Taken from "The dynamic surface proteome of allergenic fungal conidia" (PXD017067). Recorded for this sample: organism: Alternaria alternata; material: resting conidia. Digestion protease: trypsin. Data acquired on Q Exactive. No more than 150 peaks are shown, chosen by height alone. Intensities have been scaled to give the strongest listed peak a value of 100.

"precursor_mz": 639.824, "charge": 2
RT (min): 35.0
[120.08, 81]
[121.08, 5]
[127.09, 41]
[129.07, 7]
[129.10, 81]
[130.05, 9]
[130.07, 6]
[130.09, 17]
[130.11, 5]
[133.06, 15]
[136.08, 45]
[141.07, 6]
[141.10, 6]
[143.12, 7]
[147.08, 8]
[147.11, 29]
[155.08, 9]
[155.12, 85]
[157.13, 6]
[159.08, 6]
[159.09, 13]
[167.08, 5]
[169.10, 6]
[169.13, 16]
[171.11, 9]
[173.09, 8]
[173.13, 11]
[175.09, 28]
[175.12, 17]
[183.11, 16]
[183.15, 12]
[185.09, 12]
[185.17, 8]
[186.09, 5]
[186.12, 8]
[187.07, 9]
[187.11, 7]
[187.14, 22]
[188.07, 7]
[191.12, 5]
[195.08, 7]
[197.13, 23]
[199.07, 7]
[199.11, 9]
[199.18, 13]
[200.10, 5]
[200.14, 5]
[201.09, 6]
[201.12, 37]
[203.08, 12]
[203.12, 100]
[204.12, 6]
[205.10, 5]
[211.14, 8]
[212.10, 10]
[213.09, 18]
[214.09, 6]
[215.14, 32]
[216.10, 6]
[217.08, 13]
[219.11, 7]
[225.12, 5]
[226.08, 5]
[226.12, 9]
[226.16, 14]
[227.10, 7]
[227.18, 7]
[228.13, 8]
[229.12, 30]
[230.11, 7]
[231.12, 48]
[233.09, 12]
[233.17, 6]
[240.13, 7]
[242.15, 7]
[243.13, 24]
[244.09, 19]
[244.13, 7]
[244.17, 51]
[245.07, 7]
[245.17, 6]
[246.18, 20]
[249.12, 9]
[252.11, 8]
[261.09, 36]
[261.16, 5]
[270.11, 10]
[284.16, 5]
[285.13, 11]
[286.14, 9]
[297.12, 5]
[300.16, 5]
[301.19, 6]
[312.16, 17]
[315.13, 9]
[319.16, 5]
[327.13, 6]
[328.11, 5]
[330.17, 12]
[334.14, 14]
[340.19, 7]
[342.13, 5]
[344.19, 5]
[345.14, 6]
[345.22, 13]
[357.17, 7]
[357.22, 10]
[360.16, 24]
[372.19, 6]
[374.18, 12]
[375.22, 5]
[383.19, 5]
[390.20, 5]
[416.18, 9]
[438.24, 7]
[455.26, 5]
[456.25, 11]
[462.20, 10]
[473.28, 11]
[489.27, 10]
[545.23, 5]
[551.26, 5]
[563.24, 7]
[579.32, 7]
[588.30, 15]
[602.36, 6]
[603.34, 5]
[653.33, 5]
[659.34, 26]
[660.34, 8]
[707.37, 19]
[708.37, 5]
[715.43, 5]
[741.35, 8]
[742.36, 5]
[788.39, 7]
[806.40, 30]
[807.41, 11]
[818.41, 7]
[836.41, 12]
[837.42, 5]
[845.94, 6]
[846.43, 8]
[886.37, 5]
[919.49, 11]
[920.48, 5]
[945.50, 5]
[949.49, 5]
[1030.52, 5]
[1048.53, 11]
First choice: VMELFADQTPK
Certainty: 99%
Formula: C57H91N13O18S
Calculated mass: 1277.6326 Da
Cleavages seen: 9 of 10
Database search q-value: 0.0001
Termini: one end was not made by the enzyme
Order not fixed by the main ion series: V1-M2
Labelled peaks:
a2: 203.12
imm(F): 120.08
y1-H2O: 129.10
y2: 244.17
b2: 231.12
y7: 806.40
y1: 147.11
y6: 659.34
b3: 360.16
y1-NH3: 130.09
y5: 588.30
FAD internal: 334.14
y2-H2O: 226.16
y3: 345.22
MEL internal: 374.18
y6++: 330.17
y8: 919.49
y4: 473.28
y7 iso1: 807.41
y9: 1048.53
y4-NH3: 456.25
FADQ internal: 462.20
ADQ internal: 315.13
y6 iso1: 660.34
y7-H2O: 788.39
DQT-H2O internal: 327.13
ELF-H2O internal: 372.19
y2 iso1: 245.17
DQT internal: 345.14
ELF internal: 390.20
y4-H2O: 455.26
imm(F) iso1: 121.08
y9-H2O: 1030.52